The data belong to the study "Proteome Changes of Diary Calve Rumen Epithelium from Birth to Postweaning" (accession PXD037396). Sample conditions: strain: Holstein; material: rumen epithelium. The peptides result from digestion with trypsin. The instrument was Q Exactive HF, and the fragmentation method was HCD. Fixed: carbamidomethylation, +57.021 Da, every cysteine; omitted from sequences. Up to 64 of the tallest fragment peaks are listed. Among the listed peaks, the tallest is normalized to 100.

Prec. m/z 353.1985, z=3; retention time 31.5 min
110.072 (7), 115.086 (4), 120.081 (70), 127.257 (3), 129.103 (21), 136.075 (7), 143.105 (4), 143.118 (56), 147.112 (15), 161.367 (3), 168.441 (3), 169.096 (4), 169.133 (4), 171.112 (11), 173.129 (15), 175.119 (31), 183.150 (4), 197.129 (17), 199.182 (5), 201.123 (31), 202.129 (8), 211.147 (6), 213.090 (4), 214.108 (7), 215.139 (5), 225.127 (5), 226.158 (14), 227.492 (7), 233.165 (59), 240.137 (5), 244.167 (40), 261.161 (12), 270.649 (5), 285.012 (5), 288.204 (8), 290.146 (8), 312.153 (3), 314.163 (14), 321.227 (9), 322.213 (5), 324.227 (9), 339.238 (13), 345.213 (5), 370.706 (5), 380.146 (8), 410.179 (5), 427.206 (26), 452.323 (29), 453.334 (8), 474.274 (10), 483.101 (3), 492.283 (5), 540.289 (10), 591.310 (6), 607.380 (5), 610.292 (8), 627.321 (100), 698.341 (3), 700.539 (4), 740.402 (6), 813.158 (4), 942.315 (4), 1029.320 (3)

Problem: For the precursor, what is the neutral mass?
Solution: Neutral mass = 3 × (m/z − 1.00728) = 1056.574 Da.

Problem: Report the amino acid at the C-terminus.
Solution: Arginine [R].

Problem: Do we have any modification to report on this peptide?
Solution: The answer is no.

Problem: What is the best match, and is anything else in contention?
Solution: {"GLFISIHDR": "99%"}

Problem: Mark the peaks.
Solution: 627.321 [y5+], 120.081 [imm. F], 233.165 [LF-CO internal], 143.118 [a2+], 175.119 [y1+], 201.123 [IS internal], 427.206 [y3+], 173.129 [IS-CO internal], 314.163 [y5++], 261.161 [LF internal], 171.112 [b2+], 540.289 [y4+], 290.146 [y2+], 610.292 [y5-NH3+], 214.108 [y3++], 110.072 [imm. H], 740.402 [y6+], 270.649 [y4++], 410.179 [y3-NH3+], 370.706 [y6++]

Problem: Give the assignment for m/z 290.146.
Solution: m/z: 290.146 | Ion: y2+ | Description: the last 2 residues (DR), charge 1+

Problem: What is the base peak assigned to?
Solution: The identity of the m/z 627.321 peak is y5+: the last 5 residues (SIHDR), charge 1+.